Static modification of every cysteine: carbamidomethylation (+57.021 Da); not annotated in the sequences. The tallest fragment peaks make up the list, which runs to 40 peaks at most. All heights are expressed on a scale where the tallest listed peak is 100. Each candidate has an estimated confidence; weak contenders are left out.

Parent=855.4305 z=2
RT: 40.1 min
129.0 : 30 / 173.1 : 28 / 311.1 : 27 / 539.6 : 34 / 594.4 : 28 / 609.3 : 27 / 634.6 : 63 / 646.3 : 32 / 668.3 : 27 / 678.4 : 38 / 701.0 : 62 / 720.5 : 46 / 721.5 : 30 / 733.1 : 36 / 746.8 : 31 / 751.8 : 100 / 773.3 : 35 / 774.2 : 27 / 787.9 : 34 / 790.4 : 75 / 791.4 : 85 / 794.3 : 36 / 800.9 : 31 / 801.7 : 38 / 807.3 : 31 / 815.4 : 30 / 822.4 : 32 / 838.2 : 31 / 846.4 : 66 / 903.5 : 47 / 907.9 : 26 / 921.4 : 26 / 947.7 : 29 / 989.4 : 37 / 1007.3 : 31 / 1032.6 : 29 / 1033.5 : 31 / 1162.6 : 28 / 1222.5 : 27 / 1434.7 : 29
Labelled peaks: y1-H2O 129.0, b5 678.4, y7 790.4, y13++ 791.4, b6 807.3, precursor-H2O++ 846.4, y8 903.5, b8-H2O 989.4, b8 1007.3, y9 1032.6, b10 1222.5, y12 1434.7
Leading candidate: KFCLEEISSQNQVK (prob. 99%)
Modifications: only the fixed ones
Elemental formula: C73H120N20O25S
Calculated mass: 1708.8454 Da
Error: +0.6 ppm
Bonds covered: 7 of 13
Measured neutral mass: 1708.846 Da
Residues the ladder does not order: C3-E5, S9-Q10, N11-K14

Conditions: Sample species: Arabidopsis thaliana. Sample conditions: treatment: CLE45 peptide; material: roots; dose: 20 nM; time: 3 h treatment; extract: anti-GFP immunoprecipitate, gel lane 15-250 kDa. Protease: trypsin. Instrument used: Orbitrap Fusion. Fragments were measured at unit resolution, so match them within 0.5 m/z.